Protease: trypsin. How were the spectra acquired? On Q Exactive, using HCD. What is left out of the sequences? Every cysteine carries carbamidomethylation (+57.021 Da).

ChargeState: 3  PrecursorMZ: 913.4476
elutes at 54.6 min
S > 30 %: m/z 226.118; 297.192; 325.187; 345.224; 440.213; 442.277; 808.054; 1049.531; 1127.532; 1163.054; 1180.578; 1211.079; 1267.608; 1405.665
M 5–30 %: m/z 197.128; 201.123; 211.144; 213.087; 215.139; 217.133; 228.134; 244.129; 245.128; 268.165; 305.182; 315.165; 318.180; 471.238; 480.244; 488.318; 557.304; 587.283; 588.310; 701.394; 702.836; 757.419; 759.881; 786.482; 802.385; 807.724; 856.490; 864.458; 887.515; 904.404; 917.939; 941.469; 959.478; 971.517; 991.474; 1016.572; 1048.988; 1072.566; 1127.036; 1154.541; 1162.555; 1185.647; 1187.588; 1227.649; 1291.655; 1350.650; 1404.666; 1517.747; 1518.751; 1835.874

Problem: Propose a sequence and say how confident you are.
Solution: GIFPAGVDFTTDLHSMGQYIQDGLR (confidence 99%)

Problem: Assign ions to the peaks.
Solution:
226.118 → internal-PAG
228.134 → internal-AGV
318.180 → b3
325.187 → internal-PAGV
345.224 → y3
440.213 → internal-PAGVD
587.283 → internal-PAGVDF
588.310 → y5
701.394 → y6
702.836 → y12²⁺
807.724 → y22³⁺
808.054 → y22³⁺+i
864.458 → y7
917.939 → y16²⁺
991.474 → y17²⁺
1048.988 → y18²⁺
1049.531 → y9
1127.036 → y20²⁺
1127.532 → y20²⁺+i
1162.555 → y21²⁺
1163.054 → y21²⁺+i
1180.578 → y10
1211.079 → y22²⁺
1267.608 → y11
1404.666 → y12
1405.665 → y12+i
1517.747 → y13
1518.751 → y13+i